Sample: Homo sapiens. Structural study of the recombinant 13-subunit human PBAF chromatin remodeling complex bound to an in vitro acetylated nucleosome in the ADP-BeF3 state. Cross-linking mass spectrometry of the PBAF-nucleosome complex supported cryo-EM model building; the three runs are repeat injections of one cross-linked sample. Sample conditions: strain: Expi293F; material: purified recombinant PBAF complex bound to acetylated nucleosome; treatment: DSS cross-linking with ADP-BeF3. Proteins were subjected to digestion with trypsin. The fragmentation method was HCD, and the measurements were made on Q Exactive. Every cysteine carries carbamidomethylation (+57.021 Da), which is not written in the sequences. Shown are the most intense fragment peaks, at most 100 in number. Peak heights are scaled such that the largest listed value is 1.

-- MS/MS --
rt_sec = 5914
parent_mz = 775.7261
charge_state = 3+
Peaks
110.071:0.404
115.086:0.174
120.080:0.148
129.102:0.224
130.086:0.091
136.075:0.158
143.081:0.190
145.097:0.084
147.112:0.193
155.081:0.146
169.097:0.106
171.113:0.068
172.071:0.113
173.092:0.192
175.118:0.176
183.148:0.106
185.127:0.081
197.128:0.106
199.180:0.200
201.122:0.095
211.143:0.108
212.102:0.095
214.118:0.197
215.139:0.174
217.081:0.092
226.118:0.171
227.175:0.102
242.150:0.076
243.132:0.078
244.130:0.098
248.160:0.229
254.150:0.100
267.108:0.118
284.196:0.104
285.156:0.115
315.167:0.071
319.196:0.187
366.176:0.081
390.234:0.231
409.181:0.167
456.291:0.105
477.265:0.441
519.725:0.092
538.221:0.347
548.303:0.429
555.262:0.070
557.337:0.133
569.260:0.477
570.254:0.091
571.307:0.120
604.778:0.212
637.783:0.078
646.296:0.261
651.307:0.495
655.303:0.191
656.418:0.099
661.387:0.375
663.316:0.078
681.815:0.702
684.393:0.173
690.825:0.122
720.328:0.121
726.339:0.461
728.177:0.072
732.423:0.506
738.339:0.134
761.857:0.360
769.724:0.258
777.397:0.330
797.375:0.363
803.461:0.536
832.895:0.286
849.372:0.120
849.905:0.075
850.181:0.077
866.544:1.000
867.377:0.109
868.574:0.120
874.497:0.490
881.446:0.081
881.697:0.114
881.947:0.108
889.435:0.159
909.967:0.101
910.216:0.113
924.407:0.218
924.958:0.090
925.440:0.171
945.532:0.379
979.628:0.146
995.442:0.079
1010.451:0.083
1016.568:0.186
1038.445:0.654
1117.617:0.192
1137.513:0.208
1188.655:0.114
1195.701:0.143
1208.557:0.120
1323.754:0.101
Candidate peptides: none found